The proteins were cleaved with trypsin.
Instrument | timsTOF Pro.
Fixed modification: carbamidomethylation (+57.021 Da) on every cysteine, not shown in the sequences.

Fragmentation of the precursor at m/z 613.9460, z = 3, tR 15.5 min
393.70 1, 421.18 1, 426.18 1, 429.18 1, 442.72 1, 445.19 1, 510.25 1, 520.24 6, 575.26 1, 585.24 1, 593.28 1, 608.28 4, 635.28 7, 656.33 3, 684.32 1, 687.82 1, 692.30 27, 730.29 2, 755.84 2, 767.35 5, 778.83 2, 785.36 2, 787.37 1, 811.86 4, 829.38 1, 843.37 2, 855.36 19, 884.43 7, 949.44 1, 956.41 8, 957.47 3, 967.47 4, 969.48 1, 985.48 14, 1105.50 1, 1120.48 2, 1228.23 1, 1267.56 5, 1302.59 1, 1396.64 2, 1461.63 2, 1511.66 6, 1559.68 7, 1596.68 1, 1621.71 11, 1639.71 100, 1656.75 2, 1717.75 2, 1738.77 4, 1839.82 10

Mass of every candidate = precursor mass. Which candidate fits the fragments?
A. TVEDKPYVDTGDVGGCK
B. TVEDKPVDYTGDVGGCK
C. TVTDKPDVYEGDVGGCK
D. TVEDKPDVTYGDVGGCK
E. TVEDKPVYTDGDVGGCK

Option D.

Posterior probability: 0.99
Interpreted peaks: 421.18 -> y4 | 442.72 -> b8^2 | 445.19 -> b4 | 608.28 -> precursor-17^3 | 635.28 -> y6 | 692.30 -> y7 | 755.84 -> y14^2 | 767.35 -> b15^2 | 785.36 -> b7 | 855.36 -> y8 | 884.43 -> b8 | 956.41 -> y9 | 967.47 -> b9-18 | 985.48 -> b9 | 1267.56 -> y12 | 1621.71 -> y15-18 | 1639.71 -> y15 | 1738.77 -> y16